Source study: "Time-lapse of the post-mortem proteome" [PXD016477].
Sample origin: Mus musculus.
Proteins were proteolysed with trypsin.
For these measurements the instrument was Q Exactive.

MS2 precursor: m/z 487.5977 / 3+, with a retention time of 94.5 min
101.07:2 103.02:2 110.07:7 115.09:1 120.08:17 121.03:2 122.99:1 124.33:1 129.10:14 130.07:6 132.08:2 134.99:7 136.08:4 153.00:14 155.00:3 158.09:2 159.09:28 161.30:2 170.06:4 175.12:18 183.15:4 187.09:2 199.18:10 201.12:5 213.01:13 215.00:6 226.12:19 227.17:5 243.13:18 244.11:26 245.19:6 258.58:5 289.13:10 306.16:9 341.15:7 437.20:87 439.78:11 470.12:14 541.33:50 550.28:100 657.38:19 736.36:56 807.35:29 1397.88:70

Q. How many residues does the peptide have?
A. It contains 12 residues.

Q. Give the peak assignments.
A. y1 +R = 175.12, y2 +M = 306.16, y3 +M = 437.20, y4 +I = 550.28, y5 +W = 736.36, b5 = 541.33, y1-NH3 = 158.09, y2-NH3 = 289.13, internal EL = 243.13, immonium W = 159.09

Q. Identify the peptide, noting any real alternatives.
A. KLGELPSWIMMR [0.99]